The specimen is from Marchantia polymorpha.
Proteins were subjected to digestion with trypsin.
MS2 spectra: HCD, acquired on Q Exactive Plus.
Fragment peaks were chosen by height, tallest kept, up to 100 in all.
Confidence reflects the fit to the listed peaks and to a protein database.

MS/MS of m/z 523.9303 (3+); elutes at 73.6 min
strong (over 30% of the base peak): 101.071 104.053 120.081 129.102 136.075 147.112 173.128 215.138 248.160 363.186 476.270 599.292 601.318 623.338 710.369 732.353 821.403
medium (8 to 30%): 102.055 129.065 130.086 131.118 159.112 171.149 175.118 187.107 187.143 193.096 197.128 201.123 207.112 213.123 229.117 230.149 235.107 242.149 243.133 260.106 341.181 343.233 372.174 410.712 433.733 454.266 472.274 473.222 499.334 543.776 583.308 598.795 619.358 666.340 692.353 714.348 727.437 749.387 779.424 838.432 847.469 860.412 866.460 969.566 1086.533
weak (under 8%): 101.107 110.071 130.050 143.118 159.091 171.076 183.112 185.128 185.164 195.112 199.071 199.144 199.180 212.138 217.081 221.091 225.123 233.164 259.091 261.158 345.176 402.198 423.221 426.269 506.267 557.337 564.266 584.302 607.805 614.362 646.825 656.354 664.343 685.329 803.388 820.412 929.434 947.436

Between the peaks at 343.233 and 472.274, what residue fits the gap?
For a gap of 129.041, the match is glutamate (E), with residue mass 129.043.

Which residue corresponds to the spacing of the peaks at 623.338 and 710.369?
The gap is 87.031, which matches serine (S), residue mass 87.032.

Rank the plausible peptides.
KTLEEMQSFLDTK (firm, 99%)

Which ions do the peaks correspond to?
101.07,imm Q
101.11,a1+
102.06,imm E
104.05,imm M
120.08,imm F
129.10,y1-H2O+
130.09,y1-NH3+
147.11,y1+
187.14,TL-CO internal
197.13,TL-H2O internal
199.07,DT-H2O internal
201.12,LD-CO internal
207.11,SF-CO internal
212.14,b2-H2O+
213.12,b2-NH3+
215.14,TL internal
217.08,DT internal
229.12,LD internal
230.15,b2+
233.16,FL-CO internal
235.11,SF internal
248.16,y2+
259.09,EE internal
260.11,MQ internal
261.16,FL internal
343.23,b3+
345.18,y3-H2O+
363.19,y3+
372.17,LEE internal
410.71,y7-H2O++
454.27,b4-H2O+
472.27,b4+
473.22,TLEE internal
476.27,y4+
583.31,b5-H2O+
601.32,b5+
623.34,y5+
692.35,y6-H2O+
710.37,y6+
714.35,b6-H2O+
732.35,b6+
820.41,y7-H2O+
821.40,y7-NH3+
838.43,y7+
860.41,b7+
929.43,b8-H2O+
Probable co-eluting peptide: EILQGYSIDKFEK (3+), giving b2+ 243.13, y3+ 423.22, y5+ 666.34, y6+ 779.42, y7+ 866.46